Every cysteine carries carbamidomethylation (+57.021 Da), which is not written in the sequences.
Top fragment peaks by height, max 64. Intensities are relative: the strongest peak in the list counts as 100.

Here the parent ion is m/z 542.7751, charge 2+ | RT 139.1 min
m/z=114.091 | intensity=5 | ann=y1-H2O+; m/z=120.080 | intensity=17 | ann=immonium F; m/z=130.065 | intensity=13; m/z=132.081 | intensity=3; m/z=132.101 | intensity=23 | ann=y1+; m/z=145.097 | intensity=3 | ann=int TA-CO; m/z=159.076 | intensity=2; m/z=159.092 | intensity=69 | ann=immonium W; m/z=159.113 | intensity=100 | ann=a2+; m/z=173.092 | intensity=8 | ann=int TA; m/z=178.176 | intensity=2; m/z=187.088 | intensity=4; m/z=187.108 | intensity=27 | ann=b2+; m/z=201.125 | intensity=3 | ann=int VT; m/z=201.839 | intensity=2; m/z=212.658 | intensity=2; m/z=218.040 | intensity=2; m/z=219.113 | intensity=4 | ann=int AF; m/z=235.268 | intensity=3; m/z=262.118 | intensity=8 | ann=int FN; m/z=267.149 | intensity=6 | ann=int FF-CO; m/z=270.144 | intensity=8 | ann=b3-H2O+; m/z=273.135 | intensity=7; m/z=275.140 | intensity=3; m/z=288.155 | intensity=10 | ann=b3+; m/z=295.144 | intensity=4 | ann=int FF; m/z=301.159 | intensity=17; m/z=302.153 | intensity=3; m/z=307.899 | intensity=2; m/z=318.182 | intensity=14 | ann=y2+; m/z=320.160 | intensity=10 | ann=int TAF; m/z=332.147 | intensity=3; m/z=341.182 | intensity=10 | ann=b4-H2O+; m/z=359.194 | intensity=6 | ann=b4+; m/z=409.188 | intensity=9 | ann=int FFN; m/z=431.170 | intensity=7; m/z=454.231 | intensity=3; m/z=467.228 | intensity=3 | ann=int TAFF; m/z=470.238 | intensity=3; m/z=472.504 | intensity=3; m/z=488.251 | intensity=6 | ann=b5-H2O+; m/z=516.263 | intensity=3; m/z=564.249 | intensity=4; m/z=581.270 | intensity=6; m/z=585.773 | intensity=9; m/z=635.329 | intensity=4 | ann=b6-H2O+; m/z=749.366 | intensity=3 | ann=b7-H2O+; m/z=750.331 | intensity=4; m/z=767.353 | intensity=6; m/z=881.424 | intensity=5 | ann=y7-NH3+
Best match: SVTAFFNWL
Confidence: firm
Alternative assignments: -
PTMs: none
Monoisotopic mass: 1083.5389 Da
Precursor mass error: -3.0 ppm
Matched intensity: 76%
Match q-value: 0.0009
Measured neutral mass: 1083.536 Da
Residues the ladder does not order: S1-V2, F5-N7

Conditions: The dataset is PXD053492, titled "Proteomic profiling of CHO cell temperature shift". The sample under study is from Cricetulus griseus. Protein cleavage by trypsin. Spectra from Orbitrap Eclipse, fragmentation method HCD.